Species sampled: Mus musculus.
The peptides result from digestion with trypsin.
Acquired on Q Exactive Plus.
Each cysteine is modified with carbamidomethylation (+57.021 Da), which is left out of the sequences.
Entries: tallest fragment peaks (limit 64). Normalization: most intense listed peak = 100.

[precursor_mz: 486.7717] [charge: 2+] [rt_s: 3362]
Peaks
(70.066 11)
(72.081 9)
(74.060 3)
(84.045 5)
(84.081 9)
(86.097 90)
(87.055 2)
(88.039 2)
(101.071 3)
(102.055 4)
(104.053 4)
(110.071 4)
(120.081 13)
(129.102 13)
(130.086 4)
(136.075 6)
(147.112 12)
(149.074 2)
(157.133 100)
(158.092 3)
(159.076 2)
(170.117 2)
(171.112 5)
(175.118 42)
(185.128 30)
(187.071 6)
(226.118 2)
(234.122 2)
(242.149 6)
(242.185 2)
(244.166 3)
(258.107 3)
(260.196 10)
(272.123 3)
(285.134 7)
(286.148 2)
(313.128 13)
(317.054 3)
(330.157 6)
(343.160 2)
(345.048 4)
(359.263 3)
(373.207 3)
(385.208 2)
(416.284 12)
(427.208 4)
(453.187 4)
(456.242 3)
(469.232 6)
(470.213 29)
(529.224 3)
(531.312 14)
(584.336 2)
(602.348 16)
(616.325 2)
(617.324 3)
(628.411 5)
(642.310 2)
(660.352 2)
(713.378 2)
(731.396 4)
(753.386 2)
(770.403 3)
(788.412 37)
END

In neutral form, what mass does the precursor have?
Evaluating 2 × (m/z − 1.00728) gives 971.529 Da.

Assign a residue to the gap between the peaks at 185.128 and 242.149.
The spacing comes out at 57.021. That corresponds to glycine (G), residue mass 57.021.

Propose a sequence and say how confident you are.
ALGEAN[Deamidated]GVLK
Assignment confidence: 99%

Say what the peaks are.
147.112 (y_1), 260.196 (y_2), 359.263 (y_3), 416.284 (y_4), 531.312 (y_5), 602.348 (y_6), 731.396 (y_7), 788.412 (y_8), 185.128 (b_2), 242.149 (b_3), 129.102 (y_1-H2O), 130.086 (y_1-NH3), 242.185 (y_2-H2O), 713.378 (y_7-H2O), 770.403 (y_8-H2O), 157.133 (a_2), 159.076 (internal GE-CO), 171.112 (internal LG), 187.071 (internal GE), 258.107 (internal GEA), 272.123 (internal N[Deamidated]GV), 343.160 (internal AN[Deamidated]GV), 385.208 (internal N[Deamidated]GVL), 72.081 (V immonium), 84.045 (E-H2O immonium), 84.081 (K-NH3 immonium), 86.097 (L/I immonium), 102.055 (E immonium)

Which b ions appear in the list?
b2 and b3.

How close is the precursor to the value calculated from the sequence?
+0.1 ppm, based on a calculated m/z of 486.7717.

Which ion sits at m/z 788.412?
The peak at m/z 788.412 is y_8: the last 8 residues (GEANGVLK), charge 1+.

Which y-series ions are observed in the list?
y1, y2, y3, y4, y5, y6, y7 and y8.